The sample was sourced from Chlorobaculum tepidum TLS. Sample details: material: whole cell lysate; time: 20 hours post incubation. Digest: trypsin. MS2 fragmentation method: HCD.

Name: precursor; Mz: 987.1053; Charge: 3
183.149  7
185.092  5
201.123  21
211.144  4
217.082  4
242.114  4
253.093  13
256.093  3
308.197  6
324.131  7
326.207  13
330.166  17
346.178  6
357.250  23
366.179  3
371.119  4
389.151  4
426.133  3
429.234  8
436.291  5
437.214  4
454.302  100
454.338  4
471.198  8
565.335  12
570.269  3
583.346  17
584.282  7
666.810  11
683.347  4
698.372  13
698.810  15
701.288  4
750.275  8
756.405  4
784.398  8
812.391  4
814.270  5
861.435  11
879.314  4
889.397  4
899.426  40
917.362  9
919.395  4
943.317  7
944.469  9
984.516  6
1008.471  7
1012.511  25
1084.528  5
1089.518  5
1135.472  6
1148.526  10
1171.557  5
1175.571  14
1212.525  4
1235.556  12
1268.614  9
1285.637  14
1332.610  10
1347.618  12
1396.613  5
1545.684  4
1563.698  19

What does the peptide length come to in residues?
Peptide length = 26 residues.

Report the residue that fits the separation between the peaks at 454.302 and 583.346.
The peaks are 129.044 apart, matching glutamate (E) with residue mass 129.043.

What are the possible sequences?
SLEVFAHDIYGDTDPSGM[+15.9949]M[+15.9949]YDEPPIK
Estimated probability: 0.99
Other candidates: none found

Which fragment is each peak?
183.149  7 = int(PI-CO)
185.092  5 = int(PS)
201.123  21 = b2
211.144  4 = int(PI)
217.082  4 = int(DT)
242.114  4 = int(PSG)
253.093  13 = int(HD)
256.093  3 = none
308.197  6 = int(PPI)
324.131  7 = int(AHD)
326.207  13 = none
330.166  17 = b3
346.178  6 = none
357.250  23 = y3
366.179  3 = int(HDI)
371.119  4 = none
389.151  4 = int(PSGM[+15.9949])
426.133  3 = int(M[+15.9949]YD)
429.234  8 = b4
436.291  5 = y4-H2O
437.214  4 = int(AHDI)
454.302  100 = y4
454.338  4 = none
471.198  8 = int(FAHD)
565.335  12 = y5-H2O
570.269  3 = none
583.346  17 = y5
584.282  7 = none
666.810  11 = y12-CH4SO++
683.347  4 = none
698.372  13 = y6
698.810  15 = y12++
701.288  4 = none
750.275  8 = none
756.405  4 = a7
784.398  8 = b7
812.391  4 = none
814.270  5 = none
861.435  11 = y7
879.314  4 = none
889.397  4 = none
899.426  40 = b8
917.362  9 = none
919.395  4 = none
943.317  7 = none
944.469  9 = y8-CH4SO
984.516  6 = a9
1008.471  7 = y8
1012.511  25 = b9
1084.528  5 = none
1089.518  5 = none
1135.472  6 = none
1148.526  10 = y10-CH4SO
1171.557  5 = none
1175.571  14 = b10
1212.525  4 = y10
1235.556  12 = y11-CH4SO
1268.614  9 = none
1285.637  14 = none
1332.610  10 = y12-CH4SO
1347.618  12 = b12
1396.613  5 = y12
1545.684  4 = b14-H2O
1563.698  19 = b14

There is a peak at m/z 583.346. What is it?
mz=583.346; ion=y5; description=the last 5 residues (EPPIK), charge 1+

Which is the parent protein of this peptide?
Putative arsenical pump-driving ATPase (CT1945, Q46366), residues 296 to 321.